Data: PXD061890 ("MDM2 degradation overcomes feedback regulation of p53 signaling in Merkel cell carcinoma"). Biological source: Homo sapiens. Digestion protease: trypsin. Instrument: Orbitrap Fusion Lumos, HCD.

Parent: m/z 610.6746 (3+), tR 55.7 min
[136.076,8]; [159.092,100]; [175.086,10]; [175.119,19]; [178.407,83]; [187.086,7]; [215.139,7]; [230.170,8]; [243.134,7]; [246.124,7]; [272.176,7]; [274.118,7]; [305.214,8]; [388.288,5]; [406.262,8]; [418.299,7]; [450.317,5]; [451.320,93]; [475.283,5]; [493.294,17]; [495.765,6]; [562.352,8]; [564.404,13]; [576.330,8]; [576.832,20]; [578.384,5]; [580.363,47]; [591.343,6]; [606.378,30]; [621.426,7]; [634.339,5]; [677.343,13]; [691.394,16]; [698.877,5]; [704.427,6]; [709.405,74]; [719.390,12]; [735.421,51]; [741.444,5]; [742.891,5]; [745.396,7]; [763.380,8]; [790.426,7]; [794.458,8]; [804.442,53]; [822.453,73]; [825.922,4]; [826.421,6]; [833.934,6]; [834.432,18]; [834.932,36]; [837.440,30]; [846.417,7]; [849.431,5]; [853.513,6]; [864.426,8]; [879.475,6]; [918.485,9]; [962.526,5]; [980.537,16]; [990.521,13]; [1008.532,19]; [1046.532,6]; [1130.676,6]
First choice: [+304.2071]-TSIESWIEEK[+304.2071] - 99%
Elemental formula: C70[13C]14H134N14[15N]4O26
Theoretical neutral mass: 1829.0068 Da
Precursor mass error: -2.6 ppm
Bond coverage: 9 of 9
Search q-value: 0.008
From protein: Palmitoyltransferase ZDHHC6 (ZDHHC6, Q9H6R6)
Location: 236-245
Protein's organism: Homo sapiens
Peaks accounted for: 451.320 is y1 | 580.363 is y2 | 709.405 is y3 | 406.262 is b1 | 493.294 is b2 | 606.378 is b3 | 735.421 is b4 | 822.453 is b5 | 1008.532 is b6 | 562.352 is y2-H2O | 691.394 is y3-H2O | 475.283 is b2-H2O | 804.442 is b5-H2O | 990.521 is b6-H2O | 578.384 is a3 | 794.458 is a5 | 980.537 is a6 | 215.139 is IE-CO internal | 243.134 is IE internal | 246.124 is SW-CO internal | 274.118 is SW internal | 159.092 is imm. W | 305.214 is intact tag